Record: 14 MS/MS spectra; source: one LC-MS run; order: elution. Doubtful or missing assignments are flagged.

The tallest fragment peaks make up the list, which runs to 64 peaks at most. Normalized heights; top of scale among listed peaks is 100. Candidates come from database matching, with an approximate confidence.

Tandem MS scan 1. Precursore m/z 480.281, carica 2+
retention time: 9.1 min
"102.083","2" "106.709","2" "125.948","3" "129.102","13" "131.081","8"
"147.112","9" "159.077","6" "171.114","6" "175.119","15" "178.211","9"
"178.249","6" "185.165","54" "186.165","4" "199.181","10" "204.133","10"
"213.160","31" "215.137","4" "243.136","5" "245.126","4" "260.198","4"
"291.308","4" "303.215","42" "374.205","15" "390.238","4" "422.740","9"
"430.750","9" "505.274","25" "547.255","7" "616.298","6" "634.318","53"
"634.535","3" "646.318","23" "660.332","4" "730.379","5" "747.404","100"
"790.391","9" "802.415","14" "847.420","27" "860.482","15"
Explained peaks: 175.12 is y1, 303.22 is y2, 505.27 is y4, 634.32 is y5, 747.40 is y6, 374.21 is y6^2, 860.48 is y7, 430.75 is y7^2, 213.16 is b2, 730.38 is y6-NH3, 185.17 is a2, 243.14 is int(IE)
Best hit: VLIESDKR, 0.95

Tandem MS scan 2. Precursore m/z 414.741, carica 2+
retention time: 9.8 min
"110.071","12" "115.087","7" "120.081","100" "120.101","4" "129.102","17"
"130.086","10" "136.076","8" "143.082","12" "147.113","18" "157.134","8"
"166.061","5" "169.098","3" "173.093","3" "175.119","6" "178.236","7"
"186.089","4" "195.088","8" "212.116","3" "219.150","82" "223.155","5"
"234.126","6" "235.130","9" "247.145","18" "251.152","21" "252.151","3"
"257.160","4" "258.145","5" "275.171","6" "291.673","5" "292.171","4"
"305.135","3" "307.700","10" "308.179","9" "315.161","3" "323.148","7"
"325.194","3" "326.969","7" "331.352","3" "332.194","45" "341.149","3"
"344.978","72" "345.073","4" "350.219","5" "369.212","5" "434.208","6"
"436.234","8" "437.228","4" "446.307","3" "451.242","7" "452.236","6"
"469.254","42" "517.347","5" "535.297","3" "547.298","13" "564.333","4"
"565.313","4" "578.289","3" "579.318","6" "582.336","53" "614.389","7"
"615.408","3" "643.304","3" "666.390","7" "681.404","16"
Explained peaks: 147.11 is y1, 275.17 is y2, 332.19 is y3, 469.25 is y4, 235.13 is y4^2, 582.34 is y5, 291.67 is y5^2, 681.40 is y6, 247.15 is b2, 129.10 is y1-H2O, 130.09 is y1-NH3, 257.16 is y2-H2O, 258.15 is y2-NH3, 451.24 is y4-H2O, 565.31 is y5-NH3, 219.15 is a2, 186.09 is int(GQ), 195.09 is int(HG), 223.16 is int(LH-CO), 251.15 is int(LH), 323.15 is int(HGQ), 350.22 is int(VLH), 436.23 is int(LHGQ), 110.07 is Imm-H, 120.08 is Imm-F
Best hit: FVLHGQK, 0.99

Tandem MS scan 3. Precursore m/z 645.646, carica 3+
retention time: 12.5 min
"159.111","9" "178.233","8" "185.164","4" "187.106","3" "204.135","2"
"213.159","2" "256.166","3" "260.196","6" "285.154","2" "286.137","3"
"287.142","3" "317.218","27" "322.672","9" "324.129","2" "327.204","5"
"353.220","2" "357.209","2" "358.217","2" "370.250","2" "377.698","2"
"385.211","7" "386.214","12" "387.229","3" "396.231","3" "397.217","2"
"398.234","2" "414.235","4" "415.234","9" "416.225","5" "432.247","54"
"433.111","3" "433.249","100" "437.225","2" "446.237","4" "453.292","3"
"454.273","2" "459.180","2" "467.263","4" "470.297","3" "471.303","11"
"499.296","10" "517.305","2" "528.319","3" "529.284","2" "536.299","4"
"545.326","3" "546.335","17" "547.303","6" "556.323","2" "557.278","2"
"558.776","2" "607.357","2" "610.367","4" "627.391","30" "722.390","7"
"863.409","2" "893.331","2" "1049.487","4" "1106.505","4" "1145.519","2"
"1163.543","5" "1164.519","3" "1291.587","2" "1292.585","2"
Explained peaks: 204.14 is y2, 446.24 is y5, 322.67 is y7^2, 187.11 is b2, 607.36 is b6, 722.39 is b7, 1049.49 is b10, 1106.51 is b11, 1163.54 is b12, 1291.59 is b13, 377.70 is y8-H2O^2, 1145.52 is b12-H2O, 159.11 is a2, 1292.59 is b13 M+1
Best hit: SVVIHADPDDGGQPTGNAGK, 0.90

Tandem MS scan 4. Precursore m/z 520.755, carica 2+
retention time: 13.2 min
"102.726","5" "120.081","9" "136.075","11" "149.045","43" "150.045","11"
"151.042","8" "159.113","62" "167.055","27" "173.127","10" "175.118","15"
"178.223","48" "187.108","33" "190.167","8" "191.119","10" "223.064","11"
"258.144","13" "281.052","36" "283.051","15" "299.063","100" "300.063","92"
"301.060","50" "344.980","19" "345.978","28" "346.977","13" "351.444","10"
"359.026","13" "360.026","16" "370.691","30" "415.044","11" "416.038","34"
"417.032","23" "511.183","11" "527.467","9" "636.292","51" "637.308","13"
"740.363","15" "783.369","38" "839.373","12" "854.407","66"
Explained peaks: 175.12 is y1, 636.29 is y6, 783.37 is y7, 854.41 is y8, 187.11 is b2, 258.14 is b3, 159.11 is a2, 120.08 is Imm-F
Best hit: SVAFSSTADR, 0.75

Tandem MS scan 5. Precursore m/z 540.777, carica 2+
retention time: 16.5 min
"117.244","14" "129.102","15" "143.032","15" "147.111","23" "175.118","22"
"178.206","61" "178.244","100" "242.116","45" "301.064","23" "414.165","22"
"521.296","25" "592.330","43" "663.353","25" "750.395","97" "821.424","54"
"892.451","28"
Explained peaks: 175.12 is y1, 592.33 is y6, 663.35 is y7, 750.40 is y8, 821.42 is y9, 892.45 is y10, 242.12 is b3-H2O
Best hit: TSAASAAAAGFR, 0.98

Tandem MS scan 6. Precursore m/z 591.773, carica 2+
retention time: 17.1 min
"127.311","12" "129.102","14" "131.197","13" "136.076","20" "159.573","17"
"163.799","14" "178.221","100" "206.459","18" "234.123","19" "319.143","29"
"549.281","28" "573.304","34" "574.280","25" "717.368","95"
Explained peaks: 549.28 is y5, 717.37 is y7, 319.14 is b3, 234.12 is a2, 136.08 is Imm-Y
Best hit: NFGM[+15.9949]PAPGGYR, 0.75

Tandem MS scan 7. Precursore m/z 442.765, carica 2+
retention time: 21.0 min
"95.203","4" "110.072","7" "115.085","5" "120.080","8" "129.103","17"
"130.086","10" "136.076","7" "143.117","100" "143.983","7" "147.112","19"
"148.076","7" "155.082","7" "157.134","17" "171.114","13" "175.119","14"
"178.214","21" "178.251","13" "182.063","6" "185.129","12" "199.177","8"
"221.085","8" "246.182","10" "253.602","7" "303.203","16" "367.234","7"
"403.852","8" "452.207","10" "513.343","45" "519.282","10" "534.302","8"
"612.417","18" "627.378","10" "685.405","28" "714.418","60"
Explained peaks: 147.11 is y1, 246.18 is y2, 303.20 is y3, 513.34 is y5, 627.38 is y6, 714.42 is y7, 171.11 is b2, 129.10 is y1-H2O, 130.09 is y1-NH3, 143.12 is a2, 367.23 is int(PIGV)
Best hit: GISNPIGVK, 0.95

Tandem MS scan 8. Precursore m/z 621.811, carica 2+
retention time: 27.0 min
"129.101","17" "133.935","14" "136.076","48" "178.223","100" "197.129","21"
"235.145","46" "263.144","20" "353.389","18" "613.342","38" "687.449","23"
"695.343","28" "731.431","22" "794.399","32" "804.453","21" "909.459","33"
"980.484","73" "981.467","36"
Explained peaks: 695.34 is y6, 909.46 is y8, 980.48 is y9, 263.14 is b2, 235.15 is a2, 136.08 is Imm-Y
Best hit: VYADVSFNTAR, 0.90

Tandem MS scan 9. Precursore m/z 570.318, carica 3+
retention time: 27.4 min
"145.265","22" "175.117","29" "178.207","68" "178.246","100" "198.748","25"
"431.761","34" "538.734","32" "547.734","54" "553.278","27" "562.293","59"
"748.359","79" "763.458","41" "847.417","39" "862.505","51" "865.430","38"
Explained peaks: 175.12 is y1, 748.36 is y8, 847.42 is y9, 763.46 is b7, 862.51 is b8, 431.76 is b8^2
Best hit: ARPPEVLVVGATGETGR, 0.75

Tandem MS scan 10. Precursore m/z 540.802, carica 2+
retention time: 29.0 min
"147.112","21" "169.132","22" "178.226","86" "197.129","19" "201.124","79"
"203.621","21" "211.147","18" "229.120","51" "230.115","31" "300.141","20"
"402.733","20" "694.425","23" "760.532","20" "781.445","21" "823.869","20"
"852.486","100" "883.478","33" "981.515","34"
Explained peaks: 147.11 is y1, 694.43 is y6, 781.45 is y7, 852.49 is y8, 981.52 is y9, 229.12 is b2, 201.12 is a2
Best hit: VEASSYALLK, 0.95

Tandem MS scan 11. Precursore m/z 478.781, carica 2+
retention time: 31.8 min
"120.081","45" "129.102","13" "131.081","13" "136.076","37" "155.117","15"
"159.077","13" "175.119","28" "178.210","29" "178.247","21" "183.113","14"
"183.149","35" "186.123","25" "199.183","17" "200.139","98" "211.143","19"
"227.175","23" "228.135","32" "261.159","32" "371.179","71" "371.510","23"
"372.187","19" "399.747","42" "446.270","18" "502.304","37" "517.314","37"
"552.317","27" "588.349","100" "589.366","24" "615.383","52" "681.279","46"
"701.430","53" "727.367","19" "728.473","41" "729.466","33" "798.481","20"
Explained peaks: 175.12 is y1, 446.27 is y4, 517.31 is y5, 588.35 is y6, 701.43 is y7, 798.48 is y8, 399.75 is y8^2, 159.08 is b2, 131.08 is a2, 228.14 is a3
Best hit: ASPLAAALSR, 0.95

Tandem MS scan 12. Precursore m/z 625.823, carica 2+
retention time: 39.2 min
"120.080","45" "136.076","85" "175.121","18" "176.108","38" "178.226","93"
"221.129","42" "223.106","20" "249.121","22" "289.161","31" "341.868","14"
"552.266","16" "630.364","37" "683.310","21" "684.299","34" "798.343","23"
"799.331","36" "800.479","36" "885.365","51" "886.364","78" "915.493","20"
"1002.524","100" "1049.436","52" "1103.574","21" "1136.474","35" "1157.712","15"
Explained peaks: 175.12 is y1, 630.36 is y5, 915.49 is y8, 1002.52 is y9, 1103.57 is y10, 249.12 is b2, 221.13 is a2, 120.08 is Imm-F
Best hit: FTSDGIENVLR, 0.95

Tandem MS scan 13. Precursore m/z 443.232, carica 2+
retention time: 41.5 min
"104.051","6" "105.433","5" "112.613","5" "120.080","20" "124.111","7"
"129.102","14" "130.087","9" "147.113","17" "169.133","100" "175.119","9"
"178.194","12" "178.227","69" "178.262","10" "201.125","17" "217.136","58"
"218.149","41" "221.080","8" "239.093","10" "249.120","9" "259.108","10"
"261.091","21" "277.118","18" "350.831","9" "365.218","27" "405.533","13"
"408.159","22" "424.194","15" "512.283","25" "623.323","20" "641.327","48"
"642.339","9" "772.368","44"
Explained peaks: 147.11 is y1, 218.15 is y2, 365.22 is y3, 512.28 is y4, 641.33 is y5, 772.37 is y6, 129.10 is y1-H2O, 130.09 is y1-NH3, 201.13 is y2-NH3, 623.32 is y5-H2O, 217.14 is a2, 249.12 is int(EF-CO), 259.11 is int(EF-H2O), 261.09 is int(ME), 277.12 is int(EF), 408.16 is int(MEF), 104.05 is Imm-M, 120.08 is Imm-F
Best hit: LMEFFAK, 0.98

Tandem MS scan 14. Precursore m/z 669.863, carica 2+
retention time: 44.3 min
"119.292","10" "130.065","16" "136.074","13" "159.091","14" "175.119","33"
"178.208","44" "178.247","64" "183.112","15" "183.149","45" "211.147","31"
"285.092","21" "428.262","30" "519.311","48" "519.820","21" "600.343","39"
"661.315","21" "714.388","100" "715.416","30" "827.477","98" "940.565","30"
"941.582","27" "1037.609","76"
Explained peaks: 175.12 is y1, 428.26 is y4, 600.34 is y6, 714.39 is y7, 827.48 is y8, 940.57 is y9, 1037.61 is y10, 519.31 is y10^2, 159.09 is Imm-W
Best hit: WDPLLNATPGVR, 0.99

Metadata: The sample under study is from Pyropia haitanensis. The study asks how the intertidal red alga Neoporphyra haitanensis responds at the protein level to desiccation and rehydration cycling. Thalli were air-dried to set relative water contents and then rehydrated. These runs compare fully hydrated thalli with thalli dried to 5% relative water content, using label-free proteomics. Conditions of this sample: material: thalli; treatment: hydrated (control). For digestion, trypsin was used. Run on Orbitrap Fusion Lumos, fragmented with HCD.